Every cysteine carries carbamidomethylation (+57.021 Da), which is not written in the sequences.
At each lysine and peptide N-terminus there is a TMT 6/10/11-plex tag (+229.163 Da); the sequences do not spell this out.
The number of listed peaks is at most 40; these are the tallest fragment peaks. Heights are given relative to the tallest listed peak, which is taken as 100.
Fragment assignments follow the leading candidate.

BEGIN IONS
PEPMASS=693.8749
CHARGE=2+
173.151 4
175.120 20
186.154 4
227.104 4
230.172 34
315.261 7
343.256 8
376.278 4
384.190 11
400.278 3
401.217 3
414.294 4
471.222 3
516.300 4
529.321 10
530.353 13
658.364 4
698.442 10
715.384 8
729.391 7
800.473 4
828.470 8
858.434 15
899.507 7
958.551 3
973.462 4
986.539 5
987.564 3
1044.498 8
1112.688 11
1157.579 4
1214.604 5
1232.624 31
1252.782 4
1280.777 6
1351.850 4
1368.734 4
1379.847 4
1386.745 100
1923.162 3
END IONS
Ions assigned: 175.120 y1, 401.217 y3, 729.391 y7, 858.434 y8, 973.462 y9, 1044.498 y10, 343.256 b1, 414.294 b2, 529.321 b3, 658.364 b4, 715.384 b5, 828.470 b6, 899.507 b7, 986.539 b8, 384.190 y3-17, 471.222 y4-17, 315.261 a1, 800.473 a6, 1386.745 precursor, 230.172 intact tag
Rank 1: LADEGLASPER [99%]
Modified residues: only the fixed ones | Share of listed intensity explained: 68% | Backbone bonds with an ion: 9 of 10 | Source protein: NAD-glutamate dehydrogenase (gudB, Q0KBX7) | Protein positions: 1274-1284 | Taxon: Cupriavidus necator | Residues whose order the peaks leave open: P9-E10

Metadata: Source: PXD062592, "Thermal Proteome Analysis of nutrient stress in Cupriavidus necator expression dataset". Material from Cupriavidus necator H16 was analysed. Experimental condition: strain: H16; material: cells. The proteins had been digested by trypsin. The mass spectrometer was Q Exactive. The peak lists were processed by MaxQuant, which moves fragments of known charge to their 1+ m/z.